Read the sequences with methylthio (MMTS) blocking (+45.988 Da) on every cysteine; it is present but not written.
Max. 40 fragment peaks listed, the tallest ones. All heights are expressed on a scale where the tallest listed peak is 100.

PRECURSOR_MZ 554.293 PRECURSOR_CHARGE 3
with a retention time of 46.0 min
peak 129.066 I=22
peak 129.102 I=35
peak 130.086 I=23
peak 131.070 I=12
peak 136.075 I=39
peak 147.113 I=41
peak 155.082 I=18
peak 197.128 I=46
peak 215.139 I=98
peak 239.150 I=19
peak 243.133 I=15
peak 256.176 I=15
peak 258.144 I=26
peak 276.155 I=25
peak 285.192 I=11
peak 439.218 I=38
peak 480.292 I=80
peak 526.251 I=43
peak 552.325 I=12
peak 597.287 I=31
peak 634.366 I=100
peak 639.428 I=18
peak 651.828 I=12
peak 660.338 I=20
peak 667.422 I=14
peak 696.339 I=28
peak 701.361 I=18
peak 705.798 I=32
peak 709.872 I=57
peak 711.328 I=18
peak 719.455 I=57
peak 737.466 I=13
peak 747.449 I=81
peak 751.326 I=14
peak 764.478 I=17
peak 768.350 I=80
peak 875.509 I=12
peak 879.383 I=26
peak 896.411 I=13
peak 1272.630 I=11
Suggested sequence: EIVRPGLQGNASYEK
Reliability: confident
Chemical formula: C72H117N21O24
Calculated mass: 1659.8580 Da
Share of listed intensity explained: 76%
Backbone bonds with an ion: 10 of 14
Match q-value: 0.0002
Observed mass: 1659.857 Da
Stretches of unproven order: E1-I2, R4-L7
Marked peaks:
- y1 +K, 147.113
- y2 +E, 276.155
- y3 +Y, 439.218
- y4 +S, 526.251
- y5 +A, 597.287
- y6 +N, 711.328
- y7 +G, 768.350
- y8 +Q, 896.411
- y12++, 660.338
- y13++ +V, 709.872
- b2 +EI, 243.133
- y1-H2O, 129.102
- y1-NH3, 130.086
- y2-H2O, 258.144
- y7-NH3, 751.326
- y8-NH3, 879.383
- y12-NH3++, 651.828
- y13-NH3++, 701.361
- b4-H2O, 480.292
- b6-H2O, 634.366
- b7-H2O, 747.449
- b8-H2O, 875.509
- a2, 215.139
- int PG, 155.082
- int VR, 256.176
- immonium Y, 136.075

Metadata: The biological source of the sample is Marchantia polymorpha. Cleaved with trypsin. The instrument in this experiment was Orbitrap Exploris 480; ions were fragmented by HCD.